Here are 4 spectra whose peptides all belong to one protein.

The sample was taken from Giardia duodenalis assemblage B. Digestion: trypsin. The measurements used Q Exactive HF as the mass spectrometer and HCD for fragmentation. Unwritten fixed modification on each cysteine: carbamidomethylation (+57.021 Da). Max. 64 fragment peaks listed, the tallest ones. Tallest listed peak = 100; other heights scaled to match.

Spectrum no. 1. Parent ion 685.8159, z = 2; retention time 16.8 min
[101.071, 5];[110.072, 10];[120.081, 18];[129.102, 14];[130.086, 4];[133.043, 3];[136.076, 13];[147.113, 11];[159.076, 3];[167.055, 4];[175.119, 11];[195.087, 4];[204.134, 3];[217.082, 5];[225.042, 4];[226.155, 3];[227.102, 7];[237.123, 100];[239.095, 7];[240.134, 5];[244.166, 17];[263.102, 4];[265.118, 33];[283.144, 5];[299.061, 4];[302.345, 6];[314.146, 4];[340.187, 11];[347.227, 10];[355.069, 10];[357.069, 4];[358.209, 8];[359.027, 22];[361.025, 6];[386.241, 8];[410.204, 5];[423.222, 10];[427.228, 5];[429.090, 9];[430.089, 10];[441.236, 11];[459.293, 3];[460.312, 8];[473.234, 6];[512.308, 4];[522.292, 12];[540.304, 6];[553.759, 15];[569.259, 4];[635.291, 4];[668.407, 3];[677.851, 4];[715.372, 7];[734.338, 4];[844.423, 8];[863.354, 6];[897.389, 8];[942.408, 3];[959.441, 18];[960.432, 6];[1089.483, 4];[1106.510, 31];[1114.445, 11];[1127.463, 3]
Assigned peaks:
y1 +K	147.113
y2 +P	244.166
y3 +N	358.209
y4 +D	473.234
y6 +NK	715.372
y7 +E	844.423
y8 +D	959.441
y9 +F	1106.510
y9 2+	553.759
y10 2+ +Y	635.291
b2 +TY	265.118
b9	1127.463
y1-H2O	129.102
y1-NH3	130.086
y2-H2O	226.155
y8-NH3	942.408
y9-NH3	1089.483
a2	237.123
internal FD	263.102
Imm-F	120.081
Imm-Y	136.076
Proposed sequence: TYFDENKDNPK [high, 99%]

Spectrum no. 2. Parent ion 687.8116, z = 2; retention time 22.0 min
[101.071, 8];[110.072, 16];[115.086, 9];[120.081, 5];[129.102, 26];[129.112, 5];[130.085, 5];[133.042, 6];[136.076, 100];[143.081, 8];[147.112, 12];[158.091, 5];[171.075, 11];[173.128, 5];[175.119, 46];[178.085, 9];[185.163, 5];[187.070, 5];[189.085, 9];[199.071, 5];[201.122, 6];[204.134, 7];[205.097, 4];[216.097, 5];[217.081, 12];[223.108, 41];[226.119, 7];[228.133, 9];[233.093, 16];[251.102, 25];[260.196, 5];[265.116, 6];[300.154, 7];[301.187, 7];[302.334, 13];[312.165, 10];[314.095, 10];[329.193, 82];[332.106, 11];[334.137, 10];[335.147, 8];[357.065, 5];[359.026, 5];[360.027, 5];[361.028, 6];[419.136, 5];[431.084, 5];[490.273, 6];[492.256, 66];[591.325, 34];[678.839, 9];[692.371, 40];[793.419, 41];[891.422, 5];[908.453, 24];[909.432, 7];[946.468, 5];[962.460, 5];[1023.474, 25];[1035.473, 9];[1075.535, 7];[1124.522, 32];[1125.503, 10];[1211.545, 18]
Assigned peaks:
y1 +R	175.119
y3 +PG	329.193
y4 +Y	492.256
y5 +V	591.325
y6 +T	692.371
y7 +T	793.419
y8 +D	908.453
y9 +D	1023.474
y10 +T	1124.522
y11 +S	1211.545
b2 +YS	251.102
y1-NH3	158.091
y3-NH3	312.165
y8-NH3	891.422
b2-H2O	233.093
b3-H2O	334.137
a2	223.108
internal ST-H2O	171.075
internal TV-CO	173.128
internal ST	189.085
internal TD-H2O	199.071
internal TV	201.122
internal TD	217.081
internal TDD	332.106
Imm-R	129.112
Imm-Y	136.076
Proposed sequence: YSTDDTTVYPGR [high, 99%]

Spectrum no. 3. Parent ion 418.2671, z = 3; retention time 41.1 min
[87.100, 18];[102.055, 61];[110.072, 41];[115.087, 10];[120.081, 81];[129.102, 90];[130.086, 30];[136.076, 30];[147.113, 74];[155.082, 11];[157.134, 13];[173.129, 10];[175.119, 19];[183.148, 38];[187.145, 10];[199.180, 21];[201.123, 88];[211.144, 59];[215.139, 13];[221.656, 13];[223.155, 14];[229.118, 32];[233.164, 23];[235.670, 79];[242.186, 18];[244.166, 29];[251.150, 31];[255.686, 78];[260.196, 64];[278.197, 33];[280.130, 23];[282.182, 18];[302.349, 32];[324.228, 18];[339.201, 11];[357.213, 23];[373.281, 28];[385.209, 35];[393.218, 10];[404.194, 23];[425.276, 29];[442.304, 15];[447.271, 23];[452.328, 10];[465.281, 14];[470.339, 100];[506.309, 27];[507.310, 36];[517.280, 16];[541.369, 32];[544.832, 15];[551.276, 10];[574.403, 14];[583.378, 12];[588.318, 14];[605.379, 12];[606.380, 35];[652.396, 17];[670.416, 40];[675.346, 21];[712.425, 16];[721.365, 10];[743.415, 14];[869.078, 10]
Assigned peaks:
y1 +K	147.113
y2 +L	260.196
y3 +L	373.281
y3 2+	187.145
y4 +P	470.339
y4 2+	235.670
y5 +A	541.369
y6 +E	670.416
y9 2+ +DLL	506.309
b2 +LK	242.186
b3 +D	357.213
b5 +LL	583.378
b6 +E	712.425
y1-H2O	129.102
y1-NH3	130.086
b3-H2O	339.201
internal APL	282.182
internal PLL	324.228
Imm-E	102.055
Proposed sequence: LKDLLEAPLLK [high, 99%]

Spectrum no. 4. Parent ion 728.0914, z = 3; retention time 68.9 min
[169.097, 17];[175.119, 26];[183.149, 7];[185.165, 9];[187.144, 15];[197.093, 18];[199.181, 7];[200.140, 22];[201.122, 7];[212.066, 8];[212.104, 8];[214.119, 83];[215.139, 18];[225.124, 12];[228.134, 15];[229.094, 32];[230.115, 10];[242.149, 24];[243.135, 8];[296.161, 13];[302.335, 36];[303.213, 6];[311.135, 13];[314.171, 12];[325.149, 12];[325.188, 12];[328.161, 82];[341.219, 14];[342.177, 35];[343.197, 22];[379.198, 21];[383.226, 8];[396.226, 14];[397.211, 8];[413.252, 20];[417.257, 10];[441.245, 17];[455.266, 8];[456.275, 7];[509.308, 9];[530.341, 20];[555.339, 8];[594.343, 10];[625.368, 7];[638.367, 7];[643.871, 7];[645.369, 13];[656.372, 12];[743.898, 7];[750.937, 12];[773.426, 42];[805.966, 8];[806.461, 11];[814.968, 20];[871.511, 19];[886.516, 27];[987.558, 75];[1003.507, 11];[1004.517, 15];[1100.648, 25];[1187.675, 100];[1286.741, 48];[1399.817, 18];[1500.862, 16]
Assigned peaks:
y1 +R	175.119
y2 +K	303.213
y3 +N	417.257
y4 +L	530.341
y5 +D	645.369
y6 +Q	773.426
y7 +L	886.516
y8 +T	987.558
y9 +I	1100.648
y10 +S	1187.675
y10 2+	594.343
y11 +V	1286.741
y11 2+	643.871
y12 +L	1399.817
y13 +T	1500.862
y13 2+	750.937
y14 2+ +Q	814.968
y15 2+ +L	871.511
b2 +VN	214.119
b3 +N	328.161
b4 +L	441.245
y14-H2O 2+	805.966
y14-NH3 2+	806.461
b2-NH3	197.093
b3-NH3	311.135
a4	413.252
internal TL-CO	187.144
internal NL-CO	200.140
internal SI	201.122
internal QT-H2O	212.104
internal TL	215.139
internal NL	228.134
internal NN	229.094
internal QT	230.115
internal LQ	242.149
internal LQT-H2O	325.188
internal NLL	341.219
internal NNL	342.177
internal LQT	343.197
Proposed sequence: VNNLLQTLVSITLQDLNKR [high, 99%]

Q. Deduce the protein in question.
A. Dynein heavy chain (QR46_1326, A0A132NY92).